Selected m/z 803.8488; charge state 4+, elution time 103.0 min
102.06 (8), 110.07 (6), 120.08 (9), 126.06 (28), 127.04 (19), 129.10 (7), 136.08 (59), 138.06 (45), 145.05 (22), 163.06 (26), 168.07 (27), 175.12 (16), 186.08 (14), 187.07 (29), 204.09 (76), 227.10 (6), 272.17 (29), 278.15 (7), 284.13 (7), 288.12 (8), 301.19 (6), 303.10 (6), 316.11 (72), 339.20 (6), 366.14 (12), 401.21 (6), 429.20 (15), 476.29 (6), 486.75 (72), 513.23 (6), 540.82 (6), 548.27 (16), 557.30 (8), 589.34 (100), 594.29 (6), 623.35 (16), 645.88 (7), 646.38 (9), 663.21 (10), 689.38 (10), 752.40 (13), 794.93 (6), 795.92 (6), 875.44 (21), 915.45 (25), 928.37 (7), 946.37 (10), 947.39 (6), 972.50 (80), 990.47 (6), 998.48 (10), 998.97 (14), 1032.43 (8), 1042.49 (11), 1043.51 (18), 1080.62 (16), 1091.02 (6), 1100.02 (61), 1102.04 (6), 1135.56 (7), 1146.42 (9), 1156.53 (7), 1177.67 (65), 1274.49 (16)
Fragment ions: y1 = 175.12, y4 = 476.29, y5 = 623.35, y6 = 752.40, y7 = 915.45, y8 = 1043.51, HexNAc fragment = 138.06, HexNAc-2H2O = 168.07, HexNAc-H2O = 186.08, HexNAc = 204.09, HexHexNAc = 366.14, Y0^2 = 998.48, Y1^2 = 1100.02, int PIQ = 339.20, immonium E = 102.06, immonium H = 110.07, immonium F = 120.08, immonium Y = 136.08
Best match: HEN[+1216.4229]TSSSPIQYEFSLTR
Chance of being right: 0.90
Modified residues: an N-glycan of composition HexNAc2Hex5 on N3
Theoretical neutral mass: 3211.3562 Da
Bond coverage: 6 of 16
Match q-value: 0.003
Protein: Thy-1 membrane glycoprotein (THY1, P04216)
Position in protein: 40-56
Protein's organism: Homo sapiens
Measured neutral mass: 3211.366 Da
Order not fixed by the main ion series: H1-I9, S14-T16

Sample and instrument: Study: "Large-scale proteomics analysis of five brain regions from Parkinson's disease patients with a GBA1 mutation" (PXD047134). The sample derives from Homo sapiens. Recorded for this sample: material: brain tissue; clinical group: idiopathic Parkinson's disease. The peptides come from proteins digested with trypsin. Instrument: Q Exactive HF; fragmentation: HCD.